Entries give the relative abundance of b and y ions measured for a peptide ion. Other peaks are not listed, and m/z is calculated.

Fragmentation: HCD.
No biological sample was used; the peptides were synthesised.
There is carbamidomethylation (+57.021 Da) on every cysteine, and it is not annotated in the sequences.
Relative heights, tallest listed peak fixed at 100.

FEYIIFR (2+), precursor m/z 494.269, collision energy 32
175.119 17 (y1), 277.118 33 (b2)
322.187 9 (y2), 435.271 29 (y3)
440.182 4 (b3), 548.355 28 (y4)
711.419 100 (y5), 840.461 28 (y6)

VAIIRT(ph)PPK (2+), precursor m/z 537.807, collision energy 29
147.113 11 (y1), 171.113 27 (b2)
244.166 19 (y2), 284.197 8 (b3)
341.218 82 (y3), 396.212 100 (y6++)
452.754 18 (y7++), 553.382 7 (b5)
678.333 7 (y5), 734.396 24 (b6)
791.418 82 (y6), 904.502 8 (y7)
975.539 5 (y8)

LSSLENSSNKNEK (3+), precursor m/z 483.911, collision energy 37
147.113 100 (y1), 201.123 80 (b2)
276.155 78 (y2), 390.198 37 (y3)
460.725 7 (y8++), 518.293 9 (y4)
525.247 24 (y9++), 581.789 21 (y10++)
632.336 17 (y5), 668.821 7 (y12++)
719.368 26 (y6), 806.400 42 (y7)
920.443 45 (y8), 1049.486 33 (y9)

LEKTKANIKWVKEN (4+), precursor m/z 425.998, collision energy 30
133.061 77 (y1), 243.134 46 (b2)
262.103 16 (y2), 338.177 8 (y5++)
371.229 15 (b3), 390.198 90 (y3)
393.229 20 (b7++), 402.224 16 (y6++)
404.908 18 (b10+++), 444.254 10 (y11+++)
449.771 13 (b8++), 480.629 13 (b12+++)
486.952 54 (y12+++), 489.267 74 (y4)
513.819 18 (b9++), 515.788 15 (y8++)
523.643 16 (b13+++), 529.967 95 (y13+++)
551.306 33 (y9++), 606.859 13 (b10++)
615.354 13 (y10++), 665.878 52 (y11++)
671.409 11 (b6), 675.346 100 (y5)
785.452 38 (b7), 803.441 18 (y6)

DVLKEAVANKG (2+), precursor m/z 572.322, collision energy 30
204.134 52 (y2), 215.103 100 (b2)
280.164 8 (y6++), 318.177 31 (y3)
328.187 23 (b3), 389.214 38 (y4)
408.732 43 (y8++), 456.282 6 (b4)
465.274 89 (y9++), 488.283 20 (y5)
514.809 28 (y10++), 534.806 4 (b10++)
559.320 29 (y6), 585.324 47 (b5)
656.361 33 (b6), 688.362 79 (y7)
755.430 45 (b7), 816.457 71 (y8)
826.467 35 (b8), 929.541 30 (y9)
940.510 32 (b9)

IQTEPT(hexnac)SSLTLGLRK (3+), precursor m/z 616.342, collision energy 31
147.113 2 (y1), 242.150 100 (b2)
303.214 6 (y2), 343.198 27 (b3)
416.298 2 (y3), 472.240 17 (b4)
473.319 18 (y4), 487.803 2 (y9++)
586.404 13 (y5), 687.451 16 (y6)
688.393 15 (y11++), 752.914 2 (y12++)
800.535 6 (y7), 803.438 19 (y13++)
867.468 2 (y14++), 887.567 8 (y8)
974.599 13 (y9)

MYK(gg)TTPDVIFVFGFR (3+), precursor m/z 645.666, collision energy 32
175.119 13 (y1), 295.111 5 (b2)
322.187 8 (y2), 379.209 33 (y3)
525.750 4 (b8++), 526.277 77 (y4)
537.249 14 (b3), 625.346 64 (y5)
638.297 5 (b4), 739.344 13 (b5)
772.414 100 (y6), 885.498 21 (y7)
951.424 12 (b7), 984.567 3 (y8)
1050.492 19 (b8), 1163.577 5 (b9)

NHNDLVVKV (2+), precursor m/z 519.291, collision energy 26
118.086 2 (y1), 246.181 64 (y2)
252.109 37 (b2), 345.250 19 (y3)
347.169 3 (b6++), 366.152 4 (b3)
396.704 1 (b7++), 444.318 3 (y4)
460.751 4 (b8++), 462.269 24 (y8++)
481.179 11 (b4), 557.402 5 (y5)
594.263 25 (b5), 672.429 6 (y6)
693.331 87 (b6), 786.472 30 (y7)
792.400 100 (b7), 920.495 3 (b8)
923.531 1 (y8)

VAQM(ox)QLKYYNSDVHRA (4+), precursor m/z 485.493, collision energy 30
171.113 61 (b2), 192.111 26 (y3++)
241.645 62 (y4++), 246.156 23 (y2)
299.171 11 (b3), 342.675 27 (y6++)
383.215 100 (y3), 399.696 18 (y7++)
408.226 3 (b7++), 418.207 5 (y10+++)
446.207 5 (b4), 481.228 21 (y8++)
482.283 70 (y4), 489.758 3 (b8++)
498.588 3 (y12+++), 547.600 24 (y13+++)
562.760 21 (y9++), 574.265 6 (b5)
590.286 39 (y14+++), 597.310 55 (y5)
613.965 67 (y15+++), 626.807 35 (y10++)
628.311 6 (b10++), 683.349 24 (y11++)
684.342 67 (y6), 687.349 5 (b6)
729.340 2 (b12++), 747.378 20 (y12++)
798.385 47 (y7), 815.444 3 (b7)
820.896 55 (y13++), 961.449 17 (y8)
978.508 3 (b8), 1124.512 12 (y9)
1252.607 3 (y10)

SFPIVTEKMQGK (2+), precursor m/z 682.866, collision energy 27
147.113 1 (y1), 204.134 2 (y2)
235.108 5 (b2), 332.160 5 (b3)
445.245 2 (b4), 460.747 5 (y8++)
463.233 2 (y4), 544.313 1 (b5)
565.816 100 (y10++), 591.328 4 (y5)
639.350 2 (y11++), 720.371 2 (y6)
821.419 16 (y7), 920.487 20 (y8)
1033.571 4 (y9), 1130.624 13 (y10)

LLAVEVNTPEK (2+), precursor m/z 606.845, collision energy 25
147.113 1 (y1), 227.175 72 (b2)
298.213 43 (b3), 373.208 13 (y3)
397.281 8 (b4), 458.243 4 (y8++)
474.256 5 (y4), 493.761 5 (y9++)
526.324 4 (b5), 550.303 5 (y10++)
588.299 11 (y5), 625.392 2 (b6)
687.367 20 (y6), 816.410 58 (y7)
840.483 1 (b8), 915.478 38 (y8)
986.515 100 (y9), 1099.599 6 (y10)

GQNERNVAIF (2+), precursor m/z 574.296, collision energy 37
166.086 29 (y1), 186.087 8 (b2)
279.170 12 (y2), 350.162 2 (b6++)
399.696 5 (b7++), 435.215 1 (b8++)
585.274 9 (b5), 699.317 24 (b6)
719.420 2 (y6), 798.385 26 (b7)
848.462 2 (y7), 869.422 100 (b8)
962.505 9 (y8), 982.506 10 (b9)

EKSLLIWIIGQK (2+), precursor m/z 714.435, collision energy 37
147.113 29 (y1), 258.145 53 (b2)
275.171 12 (y2), 332.193 100 (y3)
345.177 32 (b3), 445.277 99 (y4)
458.261 8 (b4), 558.361 49 (y5)
571.345 8 (b5), 684.429 6 (b6)
744.440 67 (y6), 857.524 43 (y7)
870.508 4 (b7), 970.608 26 (y8)
983.592 3 (b8), 1083.693 10 (y9)
1153.698 3 (b10), 1170.724 19 (y10)